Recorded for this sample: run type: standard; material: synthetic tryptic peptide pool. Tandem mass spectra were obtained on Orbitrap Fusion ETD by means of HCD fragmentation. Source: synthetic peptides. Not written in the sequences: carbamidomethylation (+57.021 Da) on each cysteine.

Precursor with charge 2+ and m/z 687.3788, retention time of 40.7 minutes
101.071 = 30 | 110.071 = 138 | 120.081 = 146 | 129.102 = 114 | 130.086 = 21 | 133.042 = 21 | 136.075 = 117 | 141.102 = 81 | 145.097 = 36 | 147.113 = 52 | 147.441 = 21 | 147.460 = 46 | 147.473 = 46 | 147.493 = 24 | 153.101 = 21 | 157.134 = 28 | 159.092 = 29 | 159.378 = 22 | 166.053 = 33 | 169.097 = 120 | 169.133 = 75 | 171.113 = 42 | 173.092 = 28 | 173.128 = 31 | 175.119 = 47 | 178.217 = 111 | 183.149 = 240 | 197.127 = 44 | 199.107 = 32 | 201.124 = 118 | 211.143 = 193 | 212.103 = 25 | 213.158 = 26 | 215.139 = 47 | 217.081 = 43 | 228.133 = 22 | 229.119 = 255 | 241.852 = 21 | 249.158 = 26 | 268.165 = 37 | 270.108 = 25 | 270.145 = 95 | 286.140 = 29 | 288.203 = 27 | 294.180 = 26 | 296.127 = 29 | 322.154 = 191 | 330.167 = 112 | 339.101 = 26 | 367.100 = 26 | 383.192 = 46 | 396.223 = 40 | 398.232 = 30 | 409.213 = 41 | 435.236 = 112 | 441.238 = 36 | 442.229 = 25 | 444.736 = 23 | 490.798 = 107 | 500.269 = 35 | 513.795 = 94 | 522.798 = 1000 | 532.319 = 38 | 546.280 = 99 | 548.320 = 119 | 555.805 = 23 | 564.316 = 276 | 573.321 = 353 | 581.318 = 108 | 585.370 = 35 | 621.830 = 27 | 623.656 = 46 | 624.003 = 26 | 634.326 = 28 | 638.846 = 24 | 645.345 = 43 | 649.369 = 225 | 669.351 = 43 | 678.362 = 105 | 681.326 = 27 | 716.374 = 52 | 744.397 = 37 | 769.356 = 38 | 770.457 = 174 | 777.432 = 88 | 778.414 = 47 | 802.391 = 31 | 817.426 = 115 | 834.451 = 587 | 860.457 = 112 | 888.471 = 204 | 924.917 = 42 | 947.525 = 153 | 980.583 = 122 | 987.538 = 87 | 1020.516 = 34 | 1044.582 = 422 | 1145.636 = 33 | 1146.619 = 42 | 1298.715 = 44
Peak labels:
y(1) +M[Oxidation]	166.053
y(2) +R	322.154
y(3) +I	435.236
y(4) +L	548.320
y(5) +T	649.369
y(6) +Q	777.432
y(7) +G	834.451
y(8) +L	947.525
y(9) +P	1044.582
y(9)++	522.798
y(10) +T	1145.636
y(10)++	573.321
b(2) +LD	229.119
b(3) +T	330.167
y(5)-CH4SO	585.370
y(7)-CH4SO	770.457
y(7)-NH3	817.426
y(9)-CH4SO	980.583
y(9)-CH4SO++	490.798
y(9)-H2O++	513.795
y(10)-H2O++	564.316
y(11)-H2O++	621.830
b(4)-H2O	409.213
a(2)	201.124
precursor-H2O++	678.362
internal LG	171.113
internal PL-CO	183.149
internal TL-H2O	197.127
internal TP	199.107
internal PL	211.143
internal TL	215.139
internal DT	217.081
internal PLG	268.165
internal PLGQ	396.223
immonium Q	101.071
Interpretation: LDTPLGQTLIRM[Oxidation]
Assignment confidence: firm
Could also be: none close
Formula: C59H104N16O19S | Calculated mass: 1372.7384 Da | Backbone bonds with an ion: 10 of 11 | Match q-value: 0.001 | Measured neutral mass: 1372.743 Da | Specificity: one end was not made by the enzyme